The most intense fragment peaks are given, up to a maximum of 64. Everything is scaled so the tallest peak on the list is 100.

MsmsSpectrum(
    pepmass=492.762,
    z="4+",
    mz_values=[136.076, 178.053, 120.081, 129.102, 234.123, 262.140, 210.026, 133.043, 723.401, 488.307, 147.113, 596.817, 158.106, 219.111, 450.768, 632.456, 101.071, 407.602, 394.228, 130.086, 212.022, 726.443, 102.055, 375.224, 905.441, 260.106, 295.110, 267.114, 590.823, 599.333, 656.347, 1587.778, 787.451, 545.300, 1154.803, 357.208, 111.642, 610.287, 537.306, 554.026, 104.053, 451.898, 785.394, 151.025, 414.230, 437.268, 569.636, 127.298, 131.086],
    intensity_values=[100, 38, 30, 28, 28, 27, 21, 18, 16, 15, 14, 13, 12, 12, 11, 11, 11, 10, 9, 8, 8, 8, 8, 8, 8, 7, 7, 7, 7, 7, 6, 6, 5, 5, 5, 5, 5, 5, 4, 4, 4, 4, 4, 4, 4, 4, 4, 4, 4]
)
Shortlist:
  KKVTAMQLYEC[+57.0215]QLIDK | 99%
Mods: carbamidomethylation on C11; Elemental formula: C86H146N22O26S2; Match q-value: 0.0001; Protein match: Desmoplakin (DSP, P15924); Protein's organism: Homo sapiens; Order taken from the database: V3-Q7, C11-Q12
Matched peaks: imm Q = 101.071; imm E = 102.055; imm M = 104.053; b2^2+ = 129.102; y1-NH3 = 130.086; imm C(cam) = 133.043; imm Y = 136.076; y1 = 147.113; int. MQ = 260.106; y2 = 262.140; y3 = 375.224; b7^2+ = 394.228; b8^2+ = 450.768; y4 = 488.307; b14^3+ = 569.636; b10^2+ = 596.817; y5-NH3 = 599.333; b7 = 787.451; y7 = 905.441

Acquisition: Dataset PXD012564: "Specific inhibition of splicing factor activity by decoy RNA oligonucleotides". Origin (species): Homo sapiens. Experimental condition: strain: HEK293; material: nuclear extract; extract: biotinylated RNA oligonucleotide pull-down. The proteins underwent trypsin digestion. Measurements were performed with Q Exactive as the instrument. Multiply charged fragments may be listed at their singly charged m/z, since the data were charge-deconvoluted.